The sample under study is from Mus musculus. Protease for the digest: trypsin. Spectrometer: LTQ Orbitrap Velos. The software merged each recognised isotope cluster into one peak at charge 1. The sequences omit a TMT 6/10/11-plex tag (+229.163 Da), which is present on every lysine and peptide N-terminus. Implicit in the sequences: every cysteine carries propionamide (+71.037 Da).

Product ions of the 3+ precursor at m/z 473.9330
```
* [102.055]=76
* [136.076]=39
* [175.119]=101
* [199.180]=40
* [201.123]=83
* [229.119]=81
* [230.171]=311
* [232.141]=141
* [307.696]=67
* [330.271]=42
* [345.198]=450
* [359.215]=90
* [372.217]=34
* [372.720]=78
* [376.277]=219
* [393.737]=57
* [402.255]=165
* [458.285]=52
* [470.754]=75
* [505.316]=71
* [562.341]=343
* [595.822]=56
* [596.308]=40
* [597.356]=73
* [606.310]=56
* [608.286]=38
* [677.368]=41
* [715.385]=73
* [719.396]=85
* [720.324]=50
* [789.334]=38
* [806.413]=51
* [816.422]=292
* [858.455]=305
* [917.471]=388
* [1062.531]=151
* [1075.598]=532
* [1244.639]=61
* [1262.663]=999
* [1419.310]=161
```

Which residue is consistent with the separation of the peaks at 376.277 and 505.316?
They sit 129.039 apart, and that matches glutamate (E) (residue mass 129.043).

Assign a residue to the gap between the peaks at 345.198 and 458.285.
Between the peaks lies a gap of 113.087, matching leucine or isoleucine (L/I), for which the residue mass is 113.084.

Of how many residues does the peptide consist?
It has 8 residues.

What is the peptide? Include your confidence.
N[Deamidated]LREDGEK (confidence 99%)

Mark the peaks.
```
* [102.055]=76 imm. E
* [136.076]=39 ?
* [175.119]=101 ?
* [199.180]=40 ?
* [201.123]=83 ?
* [229.119]=81 ?
* [230.171]=311 tag ion
* [232.141]=141 ?
* [307.696]=67 b3(2+)
* [330.271]=42 ?
* [345.198]=450 b1
* [359.215]=90 ?
* [372.217]=34 b4(2+)
* [372.720]=78 ?
* [376.277]=219 y1
* [393.737]=57 ?
* [402.255]=165 ?
* [458.285]=52 b2
* [470.754]=75 ?
* [505.316]=71 y2
* [562.341]=343 y3
* [595.822]=56 ?
* [596.308]=40 ?
* [597.356]=73 b3-17
* [606.310]=56 ?
* [608.286]=38 ?
* [677.368]=41 y4
* [715.385]=73 ?
* [719.396]=85 ?
* [720.324]=50 ?
* [789.334]=38 ?
* [806.413]=51 y5
* [816.422]=292 ?
* [858.455]=305 b5
* [917.471]=388 ?
* [1062.531]=151 ?
* [1075.598]=532 y7
* [1244.639]=61 ?
* [1262.663]=999 ?
* [1419.310]=161 ?
```

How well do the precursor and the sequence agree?
The theoretical m/z is 473.9330, which gives an error of 0.0 ppm.